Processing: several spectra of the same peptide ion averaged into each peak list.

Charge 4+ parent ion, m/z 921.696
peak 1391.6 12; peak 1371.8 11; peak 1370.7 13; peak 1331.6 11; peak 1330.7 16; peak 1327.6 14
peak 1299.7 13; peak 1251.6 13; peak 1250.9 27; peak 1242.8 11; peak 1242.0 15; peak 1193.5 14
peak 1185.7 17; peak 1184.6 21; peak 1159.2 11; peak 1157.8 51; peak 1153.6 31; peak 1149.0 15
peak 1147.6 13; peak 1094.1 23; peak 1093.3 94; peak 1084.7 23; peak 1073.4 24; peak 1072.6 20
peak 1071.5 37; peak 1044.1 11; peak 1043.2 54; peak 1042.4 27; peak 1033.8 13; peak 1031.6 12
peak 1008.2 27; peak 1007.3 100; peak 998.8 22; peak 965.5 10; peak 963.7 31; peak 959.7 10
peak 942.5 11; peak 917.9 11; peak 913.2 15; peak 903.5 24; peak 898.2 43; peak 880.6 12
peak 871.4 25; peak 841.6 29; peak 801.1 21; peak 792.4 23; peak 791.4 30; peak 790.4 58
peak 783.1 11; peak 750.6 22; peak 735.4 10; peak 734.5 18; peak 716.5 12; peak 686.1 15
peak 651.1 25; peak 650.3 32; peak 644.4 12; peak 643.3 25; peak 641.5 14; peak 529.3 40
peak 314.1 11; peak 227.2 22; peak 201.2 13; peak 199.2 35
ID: LLSGQKEDAELDAETASMLVDHGNQQIFNPQER, probability 99%
Theoretical neutral mass: 3682.7533 Da
Organism: Escherichia coli
Stretches of unproven order: S3-A9, V20-D21, G23-Q25, P30-R33
Identified fragments:
199.2: a2
227.2: b2
529.3: y4
643.3: y5
644.4: y5 isotope
650.3: b12++
686.1: b13++
734.5: y12++
750.6: b14++
790.4: y6
791.4: y6 isotope
801.1: b15++
841.6: y14++
898.2: y15++
903.5: y7
942.5: b9
963.7: y16++
1007.3: y17++
1031.6: y8
1042.4: y18++ or b20-H2O++
1071.5: b10
1072.6: b10 isotope
1093.3: y19++
1153.6: y31+++
1157.8: y20++
1184.6: b11
1185.7: b11 isotope
1193.5: y21++
1250.9: y22++
1299.7: b12
1330.7: y11
1331.6: y11 isotope
1370.7: b13

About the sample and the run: Derived from Escherichia coli. Note that fragmentation was by HCD. Expect fragment mass errors of up to 0.5 m/z.